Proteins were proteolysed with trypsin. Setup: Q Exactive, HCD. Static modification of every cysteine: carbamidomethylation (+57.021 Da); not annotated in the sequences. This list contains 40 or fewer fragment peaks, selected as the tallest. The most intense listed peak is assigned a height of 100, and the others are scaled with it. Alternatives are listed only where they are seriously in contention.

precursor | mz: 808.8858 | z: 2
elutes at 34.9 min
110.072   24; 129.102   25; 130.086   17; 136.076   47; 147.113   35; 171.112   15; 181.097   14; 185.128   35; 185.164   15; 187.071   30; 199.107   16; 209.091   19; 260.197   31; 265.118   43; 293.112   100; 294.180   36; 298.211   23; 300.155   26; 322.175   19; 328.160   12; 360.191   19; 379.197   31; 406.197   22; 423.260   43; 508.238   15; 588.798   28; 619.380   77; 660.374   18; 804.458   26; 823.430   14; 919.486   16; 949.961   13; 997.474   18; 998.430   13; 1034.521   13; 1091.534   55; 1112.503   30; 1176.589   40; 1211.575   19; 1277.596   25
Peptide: YEIIDCYGNTQLK
Match confidence: very strong, 99%
Calculated mass: 1615.7552 Da
Matched intensity: 35%
Backbone bonds with an ion: 6 of 12
Order not shown by the fragments: Y1-E2, I4-C6, G8-Q11
Explained peaks: {"y1-H2O": 129.102, "y1-NH3": 130.086, "imm. Y": 136.076, "y1": 147.113, "y2": 260.197, "a2": 265.118, "b2": 293.112, "y6-NH3^2": 322.175, "b3": 406.197, "y6": 660.374, "y7": 823.430, "y10": 1211.575}